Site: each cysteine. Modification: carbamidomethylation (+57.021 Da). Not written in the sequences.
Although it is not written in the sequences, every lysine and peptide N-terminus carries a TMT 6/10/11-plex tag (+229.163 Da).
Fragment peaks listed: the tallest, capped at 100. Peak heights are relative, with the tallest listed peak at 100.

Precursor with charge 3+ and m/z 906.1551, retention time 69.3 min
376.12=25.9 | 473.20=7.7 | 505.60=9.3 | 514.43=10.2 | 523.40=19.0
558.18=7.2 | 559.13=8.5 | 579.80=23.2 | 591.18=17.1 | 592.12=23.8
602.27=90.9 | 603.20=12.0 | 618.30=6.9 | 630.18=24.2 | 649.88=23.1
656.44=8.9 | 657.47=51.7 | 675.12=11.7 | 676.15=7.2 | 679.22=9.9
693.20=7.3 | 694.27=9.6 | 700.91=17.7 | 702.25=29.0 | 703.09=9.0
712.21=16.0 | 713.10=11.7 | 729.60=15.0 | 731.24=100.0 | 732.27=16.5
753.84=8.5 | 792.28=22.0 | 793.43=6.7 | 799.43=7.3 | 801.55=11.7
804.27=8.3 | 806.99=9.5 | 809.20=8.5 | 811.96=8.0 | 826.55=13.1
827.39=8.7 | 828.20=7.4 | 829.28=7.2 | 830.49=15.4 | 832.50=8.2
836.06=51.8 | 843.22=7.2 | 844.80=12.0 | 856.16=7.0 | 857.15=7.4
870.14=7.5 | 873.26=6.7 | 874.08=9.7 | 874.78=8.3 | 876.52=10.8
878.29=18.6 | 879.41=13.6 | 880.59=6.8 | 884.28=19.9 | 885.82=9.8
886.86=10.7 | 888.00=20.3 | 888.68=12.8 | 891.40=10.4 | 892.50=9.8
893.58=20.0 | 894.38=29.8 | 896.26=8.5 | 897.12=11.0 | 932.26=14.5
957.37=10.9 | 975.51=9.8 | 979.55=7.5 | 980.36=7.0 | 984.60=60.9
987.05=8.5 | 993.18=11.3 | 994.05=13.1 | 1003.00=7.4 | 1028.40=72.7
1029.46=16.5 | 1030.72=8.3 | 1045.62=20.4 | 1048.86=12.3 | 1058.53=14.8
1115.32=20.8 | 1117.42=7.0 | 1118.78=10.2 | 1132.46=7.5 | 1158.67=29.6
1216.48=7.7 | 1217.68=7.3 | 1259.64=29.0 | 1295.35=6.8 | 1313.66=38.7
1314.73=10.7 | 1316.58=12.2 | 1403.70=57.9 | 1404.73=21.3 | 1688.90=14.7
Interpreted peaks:
376.12 y1 +K
602.27 y3 +PE
731.24 y4 +E
830.49 y5 +V
1028.40 y7 +PT
1216.48 y9 +TS
1313.66 y10 +P
657.47 y10^2
700.91 y11^2 +S
729.60 y12^2 +G
957.37 y16^2
675.12 b4
804.27 b5 +E
932.26 b6 +Q
1045.62 b7 +L
1158.67 b8 +L
1259.64 b9 +T
1316.58 b10 +G
1403.70 b11 +S
702.25 b11^2
801.55 b13^2 +PT
1688.90 b14 +S
844.80 b14^2
559.13 b3-17
649.88 b10-18^2
693.20 b11-18^2
984.60 b17-18^2
836.06 b14-18^2 or y14^2
603.20 y3 iso1
732.27 y4 iso1
1029.46 y7 iso1
1314.73 y10 iso1
1404.73 b11 iso1
Top hit: NMTVEQLLTGSPTSPTVEPEK [99%]
Molecular formula: C112[13C]8H200N26[15N]2O40S
Mass error: +1.0 ppm
Share of listed intensity explained: 55%
Bond coverage: 15 of 20
Protein: (E3-independent) E2 ubiquitin-conjugating enzyme (UBE2O, Q9C0C9)
Protein positions: 826-846
Protein's organism: Homo sapiens
Precursor neutral mass: 2715.443 Da
Order not shown by the fragments: N1-V4, P15-T16, P19-E20

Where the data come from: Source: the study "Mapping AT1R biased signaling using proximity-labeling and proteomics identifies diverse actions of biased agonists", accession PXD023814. The sample was sourced from Homo sapiens. Conditions of this sample: material: cells (streptavidin-enriched proximity-labeled proteins); genotype: doxycycline-inducible AT1R-APEX overexpression; extract: biotin-streptavidin enrichment; method: TMT multiplexed labeling, Orbitrap. Proteolysis: trypsin. Method used for fragmentation: CID. The fragment scans are low resolution (about ±0.5 m/z).